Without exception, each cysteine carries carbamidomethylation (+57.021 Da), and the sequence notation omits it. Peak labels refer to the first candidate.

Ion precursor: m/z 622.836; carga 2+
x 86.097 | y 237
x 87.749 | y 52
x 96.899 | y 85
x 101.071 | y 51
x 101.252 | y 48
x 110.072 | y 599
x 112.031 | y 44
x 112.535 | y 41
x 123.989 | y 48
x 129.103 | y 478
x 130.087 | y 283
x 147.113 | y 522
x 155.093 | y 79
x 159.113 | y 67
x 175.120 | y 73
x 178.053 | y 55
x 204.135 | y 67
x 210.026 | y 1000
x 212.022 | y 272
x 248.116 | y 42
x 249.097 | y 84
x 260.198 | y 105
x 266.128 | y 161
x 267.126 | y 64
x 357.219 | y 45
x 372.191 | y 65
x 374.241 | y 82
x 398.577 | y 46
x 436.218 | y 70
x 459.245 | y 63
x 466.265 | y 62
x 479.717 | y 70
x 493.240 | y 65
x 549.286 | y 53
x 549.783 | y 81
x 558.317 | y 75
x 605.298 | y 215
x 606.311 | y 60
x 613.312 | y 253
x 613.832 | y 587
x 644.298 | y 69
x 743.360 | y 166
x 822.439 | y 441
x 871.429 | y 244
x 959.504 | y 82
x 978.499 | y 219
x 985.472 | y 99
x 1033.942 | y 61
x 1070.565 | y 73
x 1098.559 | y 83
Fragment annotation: 147.11 y1 | 260.20 y2 | 374.24 y3 | 558.32 y9++ | 644.30 b5 | 372.19 b6++ | 871.43 b7 | 436.22 b7++ | 985.47 b8 | 493.24 b8++ | 1098.56 b9 | 549.78 b9++ | 129.10 y1-H2O | 130.09 y1-NH3 | 357.22 y3-NH3 | 1070.57 a9 | 613.83 parent-H2O++ | 86.10 L/I immonium | 101.07 Q immonium
Peptide call: ERETQVQNLK - very strong
Mods: none
Formula: C51H89N17O19
Share of listed intensity explained: 42%
Bond coverage: 6 of 9
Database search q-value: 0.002
Neutral mass: 1243.657 Da
Stretches of unproven order: R2-Q5

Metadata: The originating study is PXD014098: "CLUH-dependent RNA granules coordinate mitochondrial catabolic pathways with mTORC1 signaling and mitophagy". The sample derives from Mus musculus. For digestion, trypsin was used. Fragmentation was carried out by HCD, with Q Exactive as the instrument.